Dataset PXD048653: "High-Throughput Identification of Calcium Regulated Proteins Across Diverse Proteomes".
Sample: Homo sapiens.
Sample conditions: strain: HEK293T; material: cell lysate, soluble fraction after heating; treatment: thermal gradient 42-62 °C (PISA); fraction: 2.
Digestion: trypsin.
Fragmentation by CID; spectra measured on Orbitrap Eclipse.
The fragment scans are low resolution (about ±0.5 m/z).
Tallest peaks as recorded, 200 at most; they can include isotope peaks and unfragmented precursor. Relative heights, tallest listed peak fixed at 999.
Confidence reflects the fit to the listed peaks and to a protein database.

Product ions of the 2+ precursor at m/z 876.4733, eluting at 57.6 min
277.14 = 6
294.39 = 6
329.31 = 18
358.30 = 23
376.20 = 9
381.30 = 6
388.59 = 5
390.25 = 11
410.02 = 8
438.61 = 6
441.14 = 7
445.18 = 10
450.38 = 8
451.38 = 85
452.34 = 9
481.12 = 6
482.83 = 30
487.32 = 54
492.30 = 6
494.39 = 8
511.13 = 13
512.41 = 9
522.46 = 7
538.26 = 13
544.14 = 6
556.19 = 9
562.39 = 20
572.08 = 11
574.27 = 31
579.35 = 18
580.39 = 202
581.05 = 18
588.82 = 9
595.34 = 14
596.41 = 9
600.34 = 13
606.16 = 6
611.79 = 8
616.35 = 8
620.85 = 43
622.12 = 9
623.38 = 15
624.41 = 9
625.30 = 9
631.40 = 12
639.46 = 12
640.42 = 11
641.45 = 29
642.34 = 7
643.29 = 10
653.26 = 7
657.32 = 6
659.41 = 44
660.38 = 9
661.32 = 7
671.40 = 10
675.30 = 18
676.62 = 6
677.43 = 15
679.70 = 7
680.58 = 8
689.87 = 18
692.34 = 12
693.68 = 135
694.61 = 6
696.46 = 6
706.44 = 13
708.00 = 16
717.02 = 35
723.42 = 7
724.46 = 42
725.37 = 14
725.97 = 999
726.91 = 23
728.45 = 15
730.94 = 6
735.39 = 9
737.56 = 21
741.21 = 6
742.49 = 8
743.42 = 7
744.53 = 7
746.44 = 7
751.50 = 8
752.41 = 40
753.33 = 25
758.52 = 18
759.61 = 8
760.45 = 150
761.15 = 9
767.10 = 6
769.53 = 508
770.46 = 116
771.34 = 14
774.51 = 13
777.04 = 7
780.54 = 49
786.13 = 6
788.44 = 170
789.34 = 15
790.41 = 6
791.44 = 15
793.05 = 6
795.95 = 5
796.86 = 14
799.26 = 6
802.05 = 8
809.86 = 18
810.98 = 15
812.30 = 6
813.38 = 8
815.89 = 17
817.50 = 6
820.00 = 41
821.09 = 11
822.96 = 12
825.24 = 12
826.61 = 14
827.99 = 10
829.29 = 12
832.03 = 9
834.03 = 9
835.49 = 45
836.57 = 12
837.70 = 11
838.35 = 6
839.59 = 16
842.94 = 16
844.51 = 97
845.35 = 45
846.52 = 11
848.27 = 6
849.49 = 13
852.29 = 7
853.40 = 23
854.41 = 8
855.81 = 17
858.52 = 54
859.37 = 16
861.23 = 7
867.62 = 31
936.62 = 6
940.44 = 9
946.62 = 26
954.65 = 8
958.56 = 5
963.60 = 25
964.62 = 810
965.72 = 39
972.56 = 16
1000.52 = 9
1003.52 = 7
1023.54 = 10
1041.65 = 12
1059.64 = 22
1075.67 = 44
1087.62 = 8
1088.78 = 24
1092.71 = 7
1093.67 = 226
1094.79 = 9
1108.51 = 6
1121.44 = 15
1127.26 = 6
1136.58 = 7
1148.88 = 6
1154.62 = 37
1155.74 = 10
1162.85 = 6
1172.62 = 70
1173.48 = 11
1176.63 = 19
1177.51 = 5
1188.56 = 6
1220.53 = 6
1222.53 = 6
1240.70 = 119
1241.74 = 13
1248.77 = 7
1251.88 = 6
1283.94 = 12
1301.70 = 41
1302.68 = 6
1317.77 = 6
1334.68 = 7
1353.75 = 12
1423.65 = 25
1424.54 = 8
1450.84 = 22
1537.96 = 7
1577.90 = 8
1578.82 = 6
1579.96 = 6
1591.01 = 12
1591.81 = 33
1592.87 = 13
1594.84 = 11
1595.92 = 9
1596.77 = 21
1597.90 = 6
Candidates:
1. ITSPLM[+15.9949]EPSSIEK[+304.2071] (confidence 99%)
PTMs: oxidation on M6 and a TMTpro tag on K13 | Elemental formula: C70[13C]7H131N15[15N]2O26S | Cleavages seen: 10 of 12 | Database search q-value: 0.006 | Species: Homo sapiens | Residues whose order the peaks leave open: P4-L5, P8-S9
Explained peaks:
ion	m/z
y10++	725.97
y6	964.62
y11++	769.53
y7	1093.67
y2	580.39
b7	788.44
a7 or y11-H2O++	760.45
y3	693.68
y8	1240.70
y1	451.38
b11	1172.62
y4	780.54
y7-H2O	1075.67
b6	659.41
y8++	620.85
y12++	820.00
b12	1301.70
y6 M+1	965.72
b11-H2O	1154.62
y10-H2O++	717.02
y6++	482.83
b6-H2O	641.45
y6-H2O	946.62
b10	1059.64
y10	1450.84
b7 M+1	789.34
y8 M+1	1241.74
b11 M+1	1173.48
b11-H2O M+1	1155.74
b6 M+1	660.38
y1 M+1	452.34
y7 M+1	1094.79
b6-H2O M+1	642.34
b12 M+1	1302.68
y3 M+1	694.61